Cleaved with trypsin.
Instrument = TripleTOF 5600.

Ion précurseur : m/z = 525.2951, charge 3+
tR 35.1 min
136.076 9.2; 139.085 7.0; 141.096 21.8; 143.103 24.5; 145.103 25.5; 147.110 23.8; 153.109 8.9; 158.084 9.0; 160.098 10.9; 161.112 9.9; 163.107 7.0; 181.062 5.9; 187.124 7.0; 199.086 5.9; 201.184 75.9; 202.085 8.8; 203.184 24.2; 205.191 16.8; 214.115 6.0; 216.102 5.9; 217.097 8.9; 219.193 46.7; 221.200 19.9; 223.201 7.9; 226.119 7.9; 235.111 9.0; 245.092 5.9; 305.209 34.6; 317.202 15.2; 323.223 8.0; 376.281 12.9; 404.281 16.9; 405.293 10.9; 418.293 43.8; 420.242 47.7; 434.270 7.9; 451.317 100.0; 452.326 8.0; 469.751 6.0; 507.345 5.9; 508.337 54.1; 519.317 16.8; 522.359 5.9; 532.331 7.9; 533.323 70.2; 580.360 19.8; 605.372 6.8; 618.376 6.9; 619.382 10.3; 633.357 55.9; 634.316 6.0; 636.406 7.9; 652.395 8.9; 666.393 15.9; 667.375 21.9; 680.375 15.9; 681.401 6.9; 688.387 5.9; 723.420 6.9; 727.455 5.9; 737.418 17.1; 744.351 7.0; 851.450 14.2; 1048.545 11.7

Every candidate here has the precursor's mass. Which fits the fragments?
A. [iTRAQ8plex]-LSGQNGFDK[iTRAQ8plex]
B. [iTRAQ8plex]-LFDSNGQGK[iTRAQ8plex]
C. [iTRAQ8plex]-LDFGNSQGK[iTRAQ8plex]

The answer is C, [iTRAQ8plex]-LDFGNSQGK[iTRAQ8plex]. Count the b and y ions that match: 2 for A, 4 for B and 8 for C.

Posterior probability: 99%
Assigned peaks: 451.317: y1; 508.337: y2; 636.406: y3; 723.420: y4; 418.293: b1; 533.323: b2; 737.418: b4; 851.450: b5; 619.382: y3-NH3; 1048.545: b7-H2O; 652.395: a3; 305.209: whole tag